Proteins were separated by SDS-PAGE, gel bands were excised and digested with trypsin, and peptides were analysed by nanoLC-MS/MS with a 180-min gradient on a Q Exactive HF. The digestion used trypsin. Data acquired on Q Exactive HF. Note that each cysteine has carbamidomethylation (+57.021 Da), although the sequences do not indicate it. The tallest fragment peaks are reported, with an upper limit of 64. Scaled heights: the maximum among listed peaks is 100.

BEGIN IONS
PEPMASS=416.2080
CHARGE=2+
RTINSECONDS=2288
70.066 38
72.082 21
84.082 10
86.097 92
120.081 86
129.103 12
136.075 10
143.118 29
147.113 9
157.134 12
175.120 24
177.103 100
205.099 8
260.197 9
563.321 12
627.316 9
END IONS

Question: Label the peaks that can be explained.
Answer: 177.103 -> a_2; 86.097 -> immonium L/I; 120.081 -> immonium F; 563.321 -> y_5-64; 129.103 -> y_1-18; 84.082 -> immonium K-17; 136.075 -> immonium Y; 260.197 -> y_2; 147.113 -> y_1; 627.316 -> y_5; 205.099 -> b_2

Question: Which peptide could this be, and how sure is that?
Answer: GFGYM(ox)LK
Reliability: 95%
Not ruled out: none in contention

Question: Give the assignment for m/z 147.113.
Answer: m/z 147.113 is due to y_1, that is, the last residue (K), charge 1+.

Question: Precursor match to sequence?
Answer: The calculated value is m/z 416.2071, and the resulting error is +2.1 ppm.

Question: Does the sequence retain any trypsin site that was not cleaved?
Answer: No site was missed.